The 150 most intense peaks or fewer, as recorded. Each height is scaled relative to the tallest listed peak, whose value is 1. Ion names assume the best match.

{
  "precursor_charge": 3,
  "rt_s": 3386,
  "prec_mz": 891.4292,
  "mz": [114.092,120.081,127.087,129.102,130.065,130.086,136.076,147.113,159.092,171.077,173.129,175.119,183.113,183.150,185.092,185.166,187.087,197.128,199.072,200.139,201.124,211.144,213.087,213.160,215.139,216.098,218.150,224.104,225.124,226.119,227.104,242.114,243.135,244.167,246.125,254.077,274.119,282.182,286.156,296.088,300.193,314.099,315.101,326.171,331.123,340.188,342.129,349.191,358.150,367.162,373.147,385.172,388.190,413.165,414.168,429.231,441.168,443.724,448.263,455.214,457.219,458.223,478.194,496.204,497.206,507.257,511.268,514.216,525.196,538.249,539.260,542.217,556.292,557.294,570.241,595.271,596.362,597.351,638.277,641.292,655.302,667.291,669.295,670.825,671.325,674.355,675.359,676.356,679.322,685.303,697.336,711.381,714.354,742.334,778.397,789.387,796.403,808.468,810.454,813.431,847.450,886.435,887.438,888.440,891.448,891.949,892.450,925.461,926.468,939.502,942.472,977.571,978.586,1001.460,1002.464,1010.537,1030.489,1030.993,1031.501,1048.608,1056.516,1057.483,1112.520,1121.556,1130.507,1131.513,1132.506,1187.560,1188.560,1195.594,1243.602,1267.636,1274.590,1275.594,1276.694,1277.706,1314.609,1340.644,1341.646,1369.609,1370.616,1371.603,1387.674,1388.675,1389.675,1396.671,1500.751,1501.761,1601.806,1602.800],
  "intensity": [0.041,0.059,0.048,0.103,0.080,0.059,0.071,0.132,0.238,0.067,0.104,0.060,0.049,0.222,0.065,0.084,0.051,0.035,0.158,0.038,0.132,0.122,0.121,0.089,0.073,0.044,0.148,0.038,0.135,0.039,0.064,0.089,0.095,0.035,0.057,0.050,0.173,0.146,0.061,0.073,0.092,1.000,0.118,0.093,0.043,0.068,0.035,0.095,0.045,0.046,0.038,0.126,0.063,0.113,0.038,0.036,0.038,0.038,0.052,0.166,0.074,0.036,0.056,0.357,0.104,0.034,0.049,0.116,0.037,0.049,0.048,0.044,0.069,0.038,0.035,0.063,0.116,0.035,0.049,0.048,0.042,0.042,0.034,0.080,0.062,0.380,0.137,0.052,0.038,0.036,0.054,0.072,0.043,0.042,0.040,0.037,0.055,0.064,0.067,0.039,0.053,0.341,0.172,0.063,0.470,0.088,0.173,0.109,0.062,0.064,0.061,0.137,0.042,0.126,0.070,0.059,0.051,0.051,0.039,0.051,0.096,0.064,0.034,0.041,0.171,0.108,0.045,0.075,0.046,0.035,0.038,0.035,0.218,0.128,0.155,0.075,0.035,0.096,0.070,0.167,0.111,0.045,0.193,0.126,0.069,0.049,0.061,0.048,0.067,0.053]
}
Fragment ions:
147.113  y(1)
218.150  y(2)
711.381  y(6)
810.454  y(7)
1056.516  y(9)
1187.560  y(10)
1274.590  y(11)
1387.674  y(12)
1500.751  y(13)
1601.806  y(14)
1030.489  y(19)^2
199.072  b(2)
314.099  b(3)
413.165  b(4)
514.216  b(5)
129.102  y(1)-H2O
130.086  y(1)-NH3
200.139  y(2)-H2O
201.124  y(2)-NH3
1121.556  y(21)-H2O^2
296.088  b(3)-H2O
496.204  b(5)-H2O
595.271  b(6)-H2O
171.077  a(2)
385.172  a(4)
282.182  internal VTV-H2O
300.193  internal VTV
331.123  internal TND
315.101  b(3)+i
414.168  b(4)+i
497.206  b(5)-H2O+i
1030.993  y(19)^2+i
1031.501  y(19)^2+2i
1188.560  y(10)+i
1275.594  y(11)+i
1388.675  y(12)+i
1389.675  y(12)+2i
1501.761  y(13)+i
1602.800  y(14)+i
Call: [+26.0157]-DGDVTVTNDGATILSMMDVDHQIAK
Confidence: highly likely
PTMs: an acetaldehyde adduct on the N-terminus
Calculated monoisotopic mass: 2671.2469 Da
Error: +7.0 ppm
Bond coverage: 15 of 24
Protein: T-complex protein 1 subunit epsilon (CCT5, P48643)
Protein positions: 65-89
Protein's organism: Homo sapiens
Observed mass: 2671.266 Da
Stretches of unproven order: D1-G2, T7-A11, M17-D18, D20-I23

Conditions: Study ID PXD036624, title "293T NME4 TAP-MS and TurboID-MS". The origin of the sample is Homo sapiens. The sample: strain: HEK293T; material: cells; treatment: bait: NME4. The protease used was trypsin. Instrument and fragmentation method: Q Exactive HF, HCD.